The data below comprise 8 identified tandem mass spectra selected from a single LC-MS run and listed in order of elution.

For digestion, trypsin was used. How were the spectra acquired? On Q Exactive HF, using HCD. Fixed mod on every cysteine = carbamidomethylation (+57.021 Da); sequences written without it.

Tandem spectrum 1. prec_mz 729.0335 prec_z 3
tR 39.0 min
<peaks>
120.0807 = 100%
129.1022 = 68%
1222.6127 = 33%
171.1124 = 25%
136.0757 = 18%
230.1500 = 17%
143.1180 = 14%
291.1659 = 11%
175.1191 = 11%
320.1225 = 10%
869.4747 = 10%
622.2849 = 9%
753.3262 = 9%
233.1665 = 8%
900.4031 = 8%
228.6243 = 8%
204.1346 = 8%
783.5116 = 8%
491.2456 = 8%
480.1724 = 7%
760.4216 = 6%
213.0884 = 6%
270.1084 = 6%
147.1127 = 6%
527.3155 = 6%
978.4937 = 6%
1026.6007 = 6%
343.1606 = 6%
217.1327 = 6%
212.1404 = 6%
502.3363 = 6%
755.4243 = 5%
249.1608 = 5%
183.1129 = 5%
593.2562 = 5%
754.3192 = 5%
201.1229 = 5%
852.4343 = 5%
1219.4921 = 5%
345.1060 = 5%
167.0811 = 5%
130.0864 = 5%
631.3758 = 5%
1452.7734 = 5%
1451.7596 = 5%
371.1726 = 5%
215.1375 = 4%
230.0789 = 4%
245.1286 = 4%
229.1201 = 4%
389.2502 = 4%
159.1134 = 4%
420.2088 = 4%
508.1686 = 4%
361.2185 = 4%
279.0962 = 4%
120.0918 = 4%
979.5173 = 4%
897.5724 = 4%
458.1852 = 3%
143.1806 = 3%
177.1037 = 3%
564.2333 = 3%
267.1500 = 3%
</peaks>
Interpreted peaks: y1 +R = 175.1191, y3 +TL = 389.2502, y4 +L = 502.3363, y5 +E = 631.3758, y6 +E = 760.4216, y8 +SM = 978.4937, y10 +PF = 1222.6127, y12 +TK = 1451.7596, b2 +LG = 171.1124, b4 +GD = 343.1606, b5 +D = 458.1852, a2 = 143.1180, internal TK-H2O = 212.1404, internal IT = 215.1375, internal PF-CO = 217.1327, internal GGD = 230.0789, internal TK = 230.1500, internal PF = 245.1286, internal DY = 279.0962, internal GGDD = 345.1060, imm(F) = 120.0807, imm(Y) = 136.0757, y12 isotope = 1452.7734
Likeliest peptide: LGGDDYITKPFSMEELTLR (99%)
Calculated monoisotopic mass: 2184.0773 Da; Matched intensity: 50%

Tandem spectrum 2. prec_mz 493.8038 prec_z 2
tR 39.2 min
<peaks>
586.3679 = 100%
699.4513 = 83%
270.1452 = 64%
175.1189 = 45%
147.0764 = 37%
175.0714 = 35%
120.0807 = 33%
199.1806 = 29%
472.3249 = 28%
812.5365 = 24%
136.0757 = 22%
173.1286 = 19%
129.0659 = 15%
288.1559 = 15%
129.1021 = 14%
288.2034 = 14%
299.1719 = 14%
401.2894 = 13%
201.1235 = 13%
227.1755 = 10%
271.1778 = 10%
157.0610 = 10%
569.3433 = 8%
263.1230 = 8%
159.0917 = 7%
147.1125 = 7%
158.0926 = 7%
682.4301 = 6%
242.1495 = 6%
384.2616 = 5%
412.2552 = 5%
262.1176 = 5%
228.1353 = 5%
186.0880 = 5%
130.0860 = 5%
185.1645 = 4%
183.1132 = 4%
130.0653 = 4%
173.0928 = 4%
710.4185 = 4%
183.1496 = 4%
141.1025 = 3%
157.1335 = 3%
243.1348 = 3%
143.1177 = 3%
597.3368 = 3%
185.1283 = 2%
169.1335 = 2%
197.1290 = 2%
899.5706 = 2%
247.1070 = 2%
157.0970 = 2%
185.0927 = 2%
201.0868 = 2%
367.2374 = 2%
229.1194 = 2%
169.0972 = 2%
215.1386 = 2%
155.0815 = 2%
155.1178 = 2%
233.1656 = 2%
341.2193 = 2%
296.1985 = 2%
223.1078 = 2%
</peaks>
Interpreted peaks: y1 +R = 175.1189, y2 +L = 288.2034, y3 +L = 401.2894, y4 +A = 472.3249, y5 +N = 586.3679, y6 +L = 699.4513, y7 +L = 812.5365, y8 +S = 899.5706, b2 +SS = 175.0714, b3 +L = 288.1559, y1-NH3 = 158.0926, y2-NH3 = 271.1778, y3-NH3 = 384.2616, y5-NH3 = 569.3433, y6-NH3 = 682.4301, b2-H2O = 157.0610, b3-H2O = 270.1452, a2 = 147.0764, internal AL-CO = 157.1335, internal SL-CO = 173.1286, internal SL-H2O = 183.1132, internal AL = 185.1283, internal NA = 186.0880, internal LL-CO = 199.1806, internal SL = 201.1235, internal LL = 227.1755, internal LN = 228.1353, internal LNA = 299.1719, internal LLN = 341.2193, internal LLNA = 412.2552
Likeliest peptide: SSLLNALLR (99%)
Calculated monoisotopic mass: 985.5920 Da; Matched intensity: 77%

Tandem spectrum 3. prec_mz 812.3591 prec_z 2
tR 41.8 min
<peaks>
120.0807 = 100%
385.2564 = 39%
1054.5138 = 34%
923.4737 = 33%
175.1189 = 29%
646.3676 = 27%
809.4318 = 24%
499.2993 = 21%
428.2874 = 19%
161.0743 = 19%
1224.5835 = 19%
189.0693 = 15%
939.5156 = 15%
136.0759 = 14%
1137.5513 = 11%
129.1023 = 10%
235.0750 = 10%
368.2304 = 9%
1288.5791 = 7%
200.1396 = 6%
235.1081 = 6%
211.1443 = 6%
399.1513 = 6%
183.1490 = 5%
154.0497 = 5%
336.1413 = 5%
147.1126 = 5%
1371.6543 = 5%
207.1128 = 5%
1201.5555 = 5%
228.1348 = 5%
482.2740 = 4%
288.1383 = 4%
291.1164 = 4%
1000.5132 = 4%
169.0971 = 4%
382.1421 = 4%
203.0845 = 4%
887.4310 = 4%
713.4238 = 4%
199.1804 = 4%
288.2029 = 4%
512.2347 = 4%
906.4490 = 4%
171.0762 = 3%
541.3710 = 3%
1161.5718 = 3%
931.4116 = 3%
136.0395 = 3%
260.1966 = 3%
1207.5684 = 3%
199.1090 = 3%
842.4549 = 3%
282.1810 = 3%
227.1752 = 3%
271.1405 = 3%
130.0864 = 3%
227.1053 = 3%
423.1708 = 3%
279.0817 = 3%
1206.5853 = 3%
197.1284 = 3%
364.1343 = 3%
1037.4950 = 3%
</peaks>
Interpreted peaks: y1 +R = 175.1189, y2 +L = 288.2029, y3 +P = 385.2564, y4 +N = 499.2993, y5 +F = 646.3676, y6 +Y = 809.4318, y7 +N = 923.4737, y8 +M = 1054.5138, y9 +M[Oxidation] = 1201.5555, y10 +S = 1288.5791, b2 +GM = 189.0693, b3 +F = 336.1413, b4 +S = 423.1708, y3-NH3 = 368.2304, y4-NH3 = 482.2740, y7-NH3 = 906.4490, y8-NH3 = 1037.4950, y9-CH4SO = 1137.5513, y10-CH4SO = 1224.5835, y11-CH4SO = 1371.6543, a2 = 161.0743, internal PL-CO = 183.1490, internal FS-CO = 207.1128, internal PL = 211.1443, internal SM[Oxidation] = 235.0750, internal FS = 235.1081, internal M[Oxidation]M = 279.0817, internal FSM[Oxidation]-H2O = 364.1343, internal FSM[Oxidation] = 382.1421, imm(F) = 120.0807, imm(Y) = 136.0759
Likeliest peptide: GMFSM[Oxidation]MNYFNPLR (99%)
Calculated monoisotopic mass: 1622.7044 Da; Matched intensity: 76%

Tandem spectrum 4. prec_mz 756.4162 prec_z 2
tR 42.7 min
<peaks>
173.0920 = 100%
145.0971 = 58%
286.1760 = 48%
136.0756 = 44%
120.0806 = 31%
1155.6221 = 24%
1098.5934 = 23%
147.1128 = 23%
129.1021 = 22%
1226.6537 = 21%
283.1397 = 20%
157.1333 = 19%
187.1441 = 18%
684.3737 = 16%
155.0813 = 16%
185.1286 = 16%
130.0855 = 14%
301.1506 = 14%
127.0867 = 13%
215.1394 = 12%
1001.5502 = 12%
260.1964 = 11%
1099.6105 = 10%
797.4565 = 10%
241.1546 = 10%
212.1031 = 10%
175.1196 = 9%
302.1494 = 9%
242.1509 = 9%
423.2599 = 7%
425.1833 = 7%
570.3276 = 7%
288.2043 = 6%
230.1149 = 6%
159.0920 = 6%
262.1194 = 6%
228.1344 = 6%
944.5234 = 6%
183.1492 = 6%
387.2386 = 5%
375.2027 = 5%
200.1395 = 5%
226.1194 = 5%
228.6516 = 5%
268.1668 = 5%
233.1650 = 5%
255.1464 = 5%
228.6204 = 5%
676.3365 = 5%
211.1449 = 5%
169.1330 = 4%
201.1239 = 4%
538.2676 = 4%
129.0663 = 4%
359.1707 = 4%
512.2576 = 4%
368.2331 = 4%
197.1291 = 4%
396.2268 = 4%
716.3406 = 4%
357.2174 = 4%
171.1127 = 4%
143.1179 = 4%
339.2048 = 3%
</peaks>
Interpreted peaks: y1 +K = 147.1128, y2 +L = 260.1964, y3 +Y = 423.2599, y4 +F = 570.3276, y5 +N = 684.3737, y6 +I = 797.4565, y7 +F = 944.5234, y8 +G = 1001.5502, y9 +P = 1098.5934, y10 +G = 1155.6221, y11 +A = 1226.6537, b2 +TA = 173.0920, b3 +I = 286.1760, b4 +A = 357.2174, y1-H2O = 129.1021, y1-NH3 = 130.0855, b2-H2O = 155.0813, b3-H2O = 268.1668, b4-H2O = 339.2048, b5-H2O = 396.2268, a2 = 145.0971, internal AG = 129.0663, internal AI-CO = 157.1333, internal AI = 185.1286, internal IN-CO = 200.1395, internal GPG = 212.1031, internal AGP = 226.1194, internal IN = 228.1344, internal IAG = 242.1509, internal NF = 262.1194, internal AGPG = 283.1397, internal PGF = 302.1494, internal GPGF = 359.1707, internal FIN = 375.2027, internal NFY = 425.1833, internal INFY = 538.2676, imm(F) = 120.0806, imm(Y) = 136.0756
Likeliest peptide: TAIAGPGFINFYLK (99%)
Calculated monoisotopic mass: 1510.8184 Da; Matched intensity: 78%

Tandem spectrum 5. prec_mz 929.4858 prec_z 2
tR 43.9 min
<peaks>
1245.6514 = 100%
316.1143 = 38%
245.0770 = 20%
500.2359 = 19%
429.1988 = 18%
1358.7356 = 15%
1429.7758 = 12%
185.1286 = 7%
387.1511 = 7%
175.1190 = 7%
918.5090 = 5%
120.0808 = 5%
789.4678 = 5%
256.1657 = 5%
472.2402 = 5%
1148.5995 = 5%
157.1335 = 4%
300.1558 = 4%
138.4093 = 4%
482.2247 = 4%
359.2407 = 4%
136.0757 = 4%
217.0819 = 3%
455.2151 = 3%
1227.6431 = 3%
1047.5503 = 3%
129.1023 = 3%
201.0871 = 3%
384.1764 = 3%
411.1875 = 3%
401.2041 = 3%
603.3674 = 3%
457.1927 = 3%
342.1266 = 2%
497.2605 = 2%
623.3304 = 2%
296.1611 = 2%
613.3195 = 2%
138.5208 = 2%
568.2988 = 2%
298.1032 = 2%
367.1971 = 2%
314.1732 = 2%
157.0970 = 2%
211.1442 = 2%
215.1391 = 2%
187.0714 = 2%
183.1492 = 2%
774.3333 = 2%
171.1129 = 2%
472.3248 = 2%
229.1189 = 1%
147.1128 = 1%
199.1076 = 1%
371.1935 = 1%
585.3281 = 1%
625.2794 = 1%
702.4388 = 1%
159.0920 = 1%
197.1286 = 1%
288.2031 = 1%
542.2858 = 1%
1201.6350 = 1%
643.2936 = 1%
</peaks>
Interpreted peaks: y1 +R = 175.1190, y2 +L = 288.2031, y3 +A = 359.2407, y4 +I = 472.3248, y5 +M = 603.3674, y6 +V = 702.4388, y7 +S = 789.4678, y8 +E = 918.5090, y9 +E = 1047.5503, y10 +T = 1148.5995, y11 +P = 1245.6514, y11++ = 623.3304, y12 +L = 1358.7356, y13 +A = 1429.7758, b2 +DE = 245.0770, b3 +A = 316.1143, b4 +L = 429.1988, b5 +A = 500.2359, b6 +L = 613.3195, y11-H2O = 1227.6431, b3-H2O = 298.1032, b4-H2O = 411.1875, b5-H2O = 482.2247, a2 = 217.0819, a4 = 401.2041, a5 = 472.2402, a6 = 585.3281, internal AL-CO = 157.1335, internal PT-CO = 171.1129, internal LP-CO = 183.1492, internal AL = 185.1286, internal PT = 199.1076, internal EA = 201.0871, internal LP = 211.1442, internal ALA = 256.1657, internal EAL-H2O = 296.1611, internal EAL = 314.1732, internal PTEE = 457.1927, internal PTEESV = 643.2936
Likeliest peptide: DEALALPTEESVMIALR (99%)
Calculated monoisotopic mass: 1856.9554 Da; Matched intensity: 84%

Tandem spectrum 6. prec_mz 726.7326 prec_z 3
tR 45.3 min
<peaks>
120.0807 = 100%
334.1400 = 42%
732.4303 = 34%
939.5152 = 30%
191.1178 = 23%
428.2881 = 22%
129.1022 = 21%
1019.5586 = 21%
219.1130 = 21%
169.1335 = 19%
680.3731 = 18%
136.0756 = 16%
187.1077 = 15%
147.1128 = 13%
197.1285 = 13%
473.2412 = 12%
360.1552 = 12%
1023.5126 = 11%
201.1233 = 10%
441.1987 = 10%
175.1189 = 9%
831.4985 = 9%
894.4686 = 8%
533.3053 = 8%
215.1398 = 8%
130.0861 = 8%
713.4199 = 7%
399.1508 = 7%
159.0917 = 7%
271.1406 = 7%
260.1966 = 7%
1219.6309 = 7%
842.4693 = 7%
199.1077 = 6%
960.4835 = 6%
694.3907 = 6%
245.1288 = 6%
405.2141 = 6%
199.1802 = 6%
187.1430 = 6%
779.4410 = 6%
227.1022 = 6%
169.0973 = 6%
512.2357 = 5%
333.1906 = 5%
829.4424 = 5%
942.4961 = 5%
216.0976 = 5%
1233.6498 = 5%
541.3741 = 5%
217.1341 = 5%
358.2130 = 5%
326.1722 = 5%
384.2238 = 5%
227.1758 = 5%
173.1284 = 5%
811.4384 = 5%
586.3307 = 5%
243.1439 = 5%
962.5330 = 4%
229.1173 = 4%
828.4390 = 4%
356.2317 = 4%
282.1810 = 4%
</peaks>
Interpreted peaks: y1 +K = 147.1128, y2 +L = 260.1966, y4 +PA = 428.2881, y5 +I = 541.3741, y7 +GD = 713.4199, y8 +E = 842.4693, y9 +P = 939.5152, y17++ = 831.4985, y1-H2O = 129.1022, y1-NH3 = 130.0861
Likeliest peptide: GMNDVLIIGGGVIPEGDIPALK (90%)
Calculated monoisotopic mass: 2177.1766 Da; Matched intensity: 18%
Probably mixed in: FADVGMVPFDLIK, 2+, precursor 726.38. Ions: b2 = 219.1130, b3 = 334.1400, y6 = 732.4303, y9 = 1019.5586, y11 = 1233.6498

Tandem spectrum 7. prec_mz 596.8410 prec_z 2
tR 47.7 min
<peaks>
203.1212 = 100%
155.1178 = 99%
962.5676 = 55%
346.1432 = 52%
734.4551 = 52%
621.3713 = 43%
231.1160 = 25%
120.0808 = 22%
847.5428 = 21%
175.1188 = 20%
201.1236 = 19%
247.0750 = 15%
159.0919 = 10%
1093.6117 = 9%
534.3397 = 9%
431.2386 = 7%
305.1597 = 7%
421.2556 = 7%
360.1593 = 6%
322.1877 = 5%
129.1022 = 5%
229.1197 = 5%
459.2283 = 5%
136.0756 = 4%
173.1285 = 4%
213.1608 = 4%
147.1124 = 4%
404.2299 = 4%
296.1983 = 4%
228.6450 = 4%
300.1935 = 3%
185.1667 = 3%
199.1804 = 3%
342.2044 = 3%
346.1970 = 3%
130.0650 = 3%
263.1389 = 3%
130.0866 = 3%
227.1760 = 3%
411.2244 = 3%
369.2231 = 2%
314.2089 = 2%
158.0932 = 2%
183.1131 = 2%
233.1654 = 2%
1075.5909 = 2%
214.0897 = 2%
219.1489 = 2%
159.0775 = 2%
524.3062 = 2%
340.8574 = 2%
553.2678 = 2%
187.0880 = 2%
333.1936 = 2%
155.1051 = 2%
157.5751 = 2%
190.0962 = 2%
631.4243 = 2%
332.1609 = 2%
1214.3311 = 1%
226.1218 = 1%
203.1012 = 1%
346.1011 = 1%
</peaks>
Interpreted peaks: y1 +R = 175.1188, y2 +F = 322.1877, y3 +V = 421.2556, y4 +I = 534.3397, y5 +S = 621.3713, y6 +I = 734.4551, y7 +I = 847.5428, y8 +D = 962.5676, y9 +M = 1093.6117, b2 +VM = 231.1160, b3 +D = 346.1432, b4 +I = 459.2283, y1-NH3 = 158.0932, y2-NH3 = 305.1597, y3-NH3 = 404.2299, y9-H2O = 1075.5909, a2 = 203.1212, internal IS-CO = 173.1285, internal IS-H2O = 183.1131, internal IV-CO = 185.1667, internal II-CO = 199.1804, internal IS = 201.1236, internal IV = 213.1608, internal II = 227.1760, internal DI = 229.1197, internal MD = 247.0750, internal IIS-H2O = 296.1983, internal SIV = 300.1935, internal IIS = 314.2089, internal DII = 342.2044, internal MDI = 360.1593, imm(F) = 120.0808
Likeliest peptide: VMDIISIVFR (99%)
Calculated monoisotopic mass: 1191.6686 Da; Matched intensity: 74%

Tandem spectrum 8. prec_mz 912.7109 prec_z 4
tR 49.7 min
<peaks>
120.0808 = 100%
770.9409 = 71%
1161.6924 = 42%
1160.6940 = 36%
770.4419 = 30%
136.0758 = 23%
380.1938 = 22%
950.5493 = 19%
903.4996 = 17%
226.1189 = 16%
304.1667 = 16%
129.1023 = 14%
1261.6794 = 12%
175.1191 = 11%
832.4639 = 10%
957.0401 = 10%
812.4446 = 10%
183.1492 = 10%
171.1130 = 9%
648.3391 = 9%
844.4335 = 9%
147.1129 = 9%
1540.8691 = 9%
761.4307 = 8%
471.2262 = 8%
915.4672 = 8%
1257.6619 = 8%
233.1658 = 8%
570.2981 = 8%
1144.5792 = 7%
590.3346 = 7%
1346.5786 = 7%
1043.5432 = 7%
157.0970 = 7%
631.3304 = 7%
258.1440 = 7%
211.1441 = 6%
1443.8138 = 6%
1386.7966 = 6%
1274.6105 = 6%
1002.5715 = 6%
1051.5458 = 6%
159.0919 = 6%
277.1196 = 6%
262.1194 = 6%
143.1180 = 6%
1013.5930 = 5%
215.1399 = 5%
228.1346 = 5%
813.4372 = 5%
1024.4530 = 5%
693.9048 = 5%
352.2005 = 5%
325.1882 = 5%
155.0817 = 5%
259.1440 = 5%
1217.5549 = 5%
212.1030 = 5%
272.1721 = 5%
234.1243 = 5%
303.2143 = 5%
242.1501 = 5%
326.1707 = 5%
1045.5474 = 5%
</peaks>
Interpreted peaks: y1 +K = 147.1129, y5 = 648.3391, y6 +L = 761.4307, y7 +A = 832.4639, y8 +A = 903.4996, y9 +V = 1002.5715, y17++ = 957.0401, y18++ +I = 1013.5930, b11 = 1217.5549, b12 +E = 1346.5786, y1-H2O = 129.1023, y2-NH3 = 258.1440, internal VAA = 242.1501, imm(F) = 120.0808, imm(Y) = 136.0758
Likeliest peptide: [Gln->pyro-Glu]-QDSPTSKPYTEEFEIPYRPALNVVAALMEIQK (90%)
Calculated monoisotopic mass: 3646.8229 Da; Matched intensity: 31%